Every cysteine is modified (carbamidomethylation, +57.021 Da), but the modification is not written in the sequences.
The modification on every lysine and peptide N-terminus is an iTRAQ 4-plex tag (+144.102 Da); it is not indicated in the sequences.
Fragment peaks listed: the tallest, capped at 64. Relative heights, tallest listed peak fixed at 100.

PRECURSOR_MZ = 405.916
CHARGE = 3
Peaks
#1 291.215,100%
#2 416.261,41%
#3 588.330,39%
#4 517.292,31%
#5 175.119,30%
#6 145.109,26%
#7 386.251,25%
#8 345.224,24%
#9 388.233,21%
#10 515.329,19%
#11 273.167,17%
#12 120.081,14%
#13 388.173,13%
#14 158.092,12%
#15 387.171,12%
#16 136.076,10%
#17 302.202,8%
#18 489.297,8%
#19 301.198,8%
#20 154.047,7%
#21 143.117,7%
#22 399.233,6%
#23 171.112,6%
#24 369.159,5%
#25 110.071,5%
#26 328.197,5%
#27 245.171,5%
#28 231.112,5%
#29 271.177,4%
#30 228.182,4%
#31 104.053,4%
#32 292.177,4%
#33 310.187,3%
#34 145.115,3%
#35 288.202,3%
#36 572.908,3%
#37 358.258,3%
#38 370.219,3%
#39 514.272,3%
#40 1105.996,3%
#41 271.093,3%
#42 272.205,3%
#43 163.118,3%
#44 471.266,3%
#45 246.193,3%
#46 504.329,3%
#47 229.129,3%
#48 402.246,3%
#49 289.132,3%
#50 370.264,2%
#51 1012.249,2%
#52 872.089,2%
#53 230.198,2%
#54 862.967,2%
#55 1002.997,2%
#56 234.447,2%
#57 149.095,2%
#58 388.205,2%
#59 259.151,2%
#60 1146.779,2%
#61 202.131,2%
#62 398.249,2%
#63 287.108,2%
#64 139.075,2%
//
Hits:
  QLMALVAGLR (confidence 0.99)
Modified residues: only the fixed ones; Molecular formula: C51[13C]3H98N15[15N]O13S; Calculated monoisotopic mass: 1214.7291 Da; Intensity explained: 52%; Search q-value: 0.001; Source protein: Peroxisomal ATPase PEX1 (Pex1, Q5BL07); Protein positions: 583-592; Species: Mus musculus
Peak annotations:
175.119 → y1
288.202 → y2
345.224 → y3
416.261 → y4
515.329 → y5
273.167 → b1
386.251 → b2
517.292 → b3
588.330 → b4
158.092 → y1-NH3
271.177 → y2-NH3
328.197 → y3-NH3
398.249 → y4-H2O
399.233 → y4-NH3
245.171 → a1
358.258 → a2
489.297 → a3
143.117 → internal-VA-CO
171.112 → internal-VA
104.053 → Imm-M
145.109 → intact tag

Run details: The origin of the sample is Mus musculus. Experimental condition: material: sperm; itraq mix: Cmtm4 knockout and wild type. Enzymatic digestion was performed using trypsin. For these measurements the instrument was Q Exactive.